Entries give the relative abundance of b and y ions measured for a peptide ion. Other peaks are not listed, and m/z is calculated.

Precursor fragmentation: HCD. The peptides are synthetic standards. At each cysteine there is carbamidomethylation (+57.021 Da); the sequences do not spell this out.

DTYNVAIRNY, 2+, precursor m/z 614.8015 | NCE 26
182.081 6 y1
217.082 14 b2
296.124 6 y2
368.211 1 y6^2+
380.145 5 b3
425.233 1 y7^2+
452.225 37 y3
467.243 3 b8^2+
494.188 20 b4
506.764 8 y8^2+
557.288 1 y9^2+
565.309 29 y4
593.257 21 b5
636.346 100 y5
664.294 7 b6
735.415 27 y6
777.378 3 b7
849.458 34 y7
933.479 8 b8
1012.521 11 y8
1047.522 3 b9

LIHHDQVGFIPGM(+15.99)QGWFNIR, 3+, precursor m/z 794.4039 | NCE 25
175.119 6 y1
227.175 1 b2
288.203 8 y2
402.246 2 y3
422.227 1 b7^2+
450.738 6 b8^2+
524.272 33 b9^2+
549.314 2 y4
580.814 14 b10^2+
611.295 100 y10^2+
667.837 6 y11^2+
735.394 2 y5
792.415 8 y6
843.447 5 b7
900.469 5 b8
920.474 5 y7
1047.537 23 b9
1124.531 7 y9
1160.621 38 b10
1221.583 40 y10

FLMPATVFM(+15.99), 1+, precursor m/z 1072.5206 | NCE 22
166.053 1 y1
261.160 1 b2
313.122 6 y2
392.200 1 b3
412.190 2 y3
489.253 1 b4
513.238 10 y4
560.290 4 b5
584.275 1 y5
661.338 12 b6
681.328 100 y6
760.406 44 b7
812.368 22 y7
907.475 15 b8
925.452 1 y8

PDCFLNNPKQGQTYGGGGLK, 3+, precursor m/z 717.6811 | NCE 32
147.113 47 y1
213.087 95 b2
260.197 12 y2
317.218 11 y3
326.177 5 y7^2+
373.118 100 b3
374.240 15 y4
431.261 26 y5
488.283 65 y6
520.186 41 b4
533.270 3 y11^2+
597.317 18 y12^2+
607.785 7 b10^2+
633.270 29 b5
636.296 8 b11^2+
645.844 94 y13^2+
651.346 40 y7
702.865 20 y14^2+
747.313 24 b6
752.394 56 y8
759.887 39 y15^2+
816.429 43 y16^2+
861.356 22 b7
880.452 18 y9
889.963 32 y17^2+
937.474 97 y10
969.978 39 y18^2+
1027.492 60 y19^2+
1065.532 55 y11
1193.627 10 y12
1290.680 38 y13
1518.766 7 y15

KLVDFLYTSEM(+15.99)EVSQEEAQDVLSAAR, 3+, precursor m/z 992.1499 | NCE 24
175.119 18 y1
246.156 28 y2
317.193 28 y3
341.255 11 b3
404.225 100 y4
456.282 14 b4
517.309 68 y5
603.350 20 b5
616.378 30 y6
672.331 12 b11^2+
702.342 14 y13^2+
716.434 53 b6
731.405 59 y7
736.853 26 b12^2+
786.387 13 b13^2+
859.463 56 y8
879.497 47 b7
930.500 66 y9
958.453 16 b16^2+
980.545 21 b8
1059.543 59 y10
1188.585 41 y11
1196.620 13 b10
1316.644 20 y12
1403.676 55 y13
1472.698 13 b12
1571.766 22 b13

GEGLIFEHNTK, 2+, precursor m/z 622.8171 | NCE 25
147.113 5 y1
187.071 12 b2
244.093 33 b3
248.160 5 y2
357.177 40 b4
362.203 10 y3
388.190 2 y6^2+
444.732 13 y7^2+
470.261 14 b5
499.262 17 y4
501.274 10 y8^2+
529.785 57 y9^2+
549.764 1 b10^2+
594.306 5 y10^2+
617.329 3 b6
628.305 24 y5
746.372 2 b7
775.373 100 y6
883.431 5 b8
888.457 69 y7
997.474 4 b9
1001.541 3 y8
1058.563 15 y9
1098.521 4 b10

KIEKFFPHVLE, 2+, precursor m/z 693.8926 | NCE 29
148.060 8 y1
242.186 7 b2
261.145 16 y2
360.213 3 y3
371.229 9 b3
497.272 8 y4
499.324 7 b4
508.782 1 y8^2+
514.290 67 b8^2+
563.824 100 b9^2+
573.303 3 y9^2+
594.325 31 y5
620.366 49 b10^2+
629.845 4 y10^2+
646.392 7 b5
741.393 11 y6
793.461 15 b6
888.461 7 y7
890.513 2 b7
1016.556 8 y8
1027.572 11 b8
1126.641 6 b9
1145.599 16 y9
1258.683 7 y10

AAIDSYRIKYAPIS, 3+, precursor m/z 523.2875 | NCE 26
106.050 15 y1
143.081 22 b2
219.134 1 y2
256.166 4 b3
316.187 8 y3
371.193 2 b4
387.224 2 y4
389.198 1 b7^2+
458.225 1 b5
474.287 1 y8^2+
509.788 1 b9^2+
550.287 1 y5
591.319 2 b10^2+
599.335 10 y10^2+
626.838 14 b11^2+
656.848 43 y11^2+
675.364 7 b12^2+
678.382 1 y6
713.390 100 y12^2+
731.906 12 b13^2+
748.909 24 y13^2+
777.389 1 b7
791.466 1 y7
890.473 2 b8
1018.568 1 b9
1181.631 1 b10
1252.668 1 b11

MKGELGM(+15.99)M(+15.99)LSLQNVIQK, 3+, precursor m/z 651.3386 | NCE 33
147.113 68 y1
244.166 12 y4^2+
260.143 18 b2
275.171 52 y2
317.164 3 b3
382.177 34 b7^2+
388.255 64 y3
446.207 19 b4
455.695 18 b8^2+
487.324 15 y4
555.753 5 b10^2+
595.334 4 y10^2+
616.312 27 b6
729.425 60 y6
763.348 44 b7
842.509 70 y7
910.383 30 b8
929.541 100 y8
1042.625 18 y9
1110.499 5 b10

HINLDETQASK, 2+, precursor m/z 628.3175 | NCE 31
147.113 8 y1
234.145 21 y2
251.150 74 b2
305.182 9 y3
365.193 5 b3
412.201 5 b7^2+
433.241 3 y4
476.230 3 b8^2+
478.277 5 b4
511.749 3 b9^2+
534.288 9 y5
593.304 4 b5
663.331 8 y6
722.347 10 b6
778.358 14 y7
823.394 3 b7
891.442 13 y8
951.453 6 b8
1005.485 100 y9
1022.490 7 b9
1118.569 25 y10

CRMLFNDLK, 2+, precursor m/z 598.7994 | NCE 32
147.113 44 y1
260.197 39 y2
411.691 4 b6^2+
469.205 10 b7^2+
561.264 12 b4
708.332 11 b5
822.375 5 b6
937.402 100 b7
1050.486 14 b8